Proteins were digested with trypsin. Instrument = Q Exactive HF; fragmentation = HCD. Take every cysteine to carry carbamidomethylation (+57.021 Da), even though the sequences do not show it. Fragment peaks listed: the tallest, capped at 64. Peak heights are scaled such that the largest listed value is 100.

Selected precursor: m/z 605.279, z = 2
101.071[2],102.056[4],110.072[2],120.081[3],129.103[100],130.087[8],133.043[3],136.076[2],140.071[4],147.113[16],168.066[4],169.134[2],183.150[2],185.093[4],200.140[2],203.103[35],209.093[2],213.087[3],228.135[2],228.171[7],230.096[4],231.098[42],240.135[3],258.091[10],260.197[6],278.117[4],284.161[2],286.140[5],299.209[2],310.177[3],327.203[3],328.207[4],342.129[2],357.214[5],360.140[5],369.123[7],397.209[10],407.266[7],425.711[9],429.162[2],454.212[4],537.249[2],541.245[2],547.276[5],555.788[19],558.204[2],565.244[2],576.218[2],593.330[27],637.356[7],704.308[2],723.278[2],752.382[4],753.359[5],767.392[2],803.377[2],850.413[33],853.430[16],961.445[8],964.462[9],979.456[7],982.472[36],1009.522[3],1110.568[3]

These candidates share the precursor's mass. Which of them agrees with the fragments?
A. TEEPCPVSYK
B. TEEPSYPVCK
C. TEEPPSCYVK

TEEPCPVSYK, candidate A. Matches (b and y ions) = 10 for A, 7 for B and 7 for C.

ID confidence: 99%
Peak assignments: [(102.056, "immonium E"), (129.103, "y1-H2O"), (130.087, "y1-NH3"), (133.043, "immonium C(cam)"), (136.076, "immonium Y"), (147.113, "y1"), (203.103, "a2"), (213.087, "b2-H2O"), (231.098, "b2"), (284.161, "internal-PVS"), (310.177, "y2"), (342.129, "b3-H2O"), (360.140, "b3"), (397.209, "y3"), (425.711, "y7++"), (454.212, "internal-PCPV"), (541.245, "internal-PCPVS"), (593.330, "y5"), (704.308, "internal-PCPVSY"), (753.359, "y6"), (850.413, "y7"), (961.445, "y8-H2O"), (979.456, "y8")]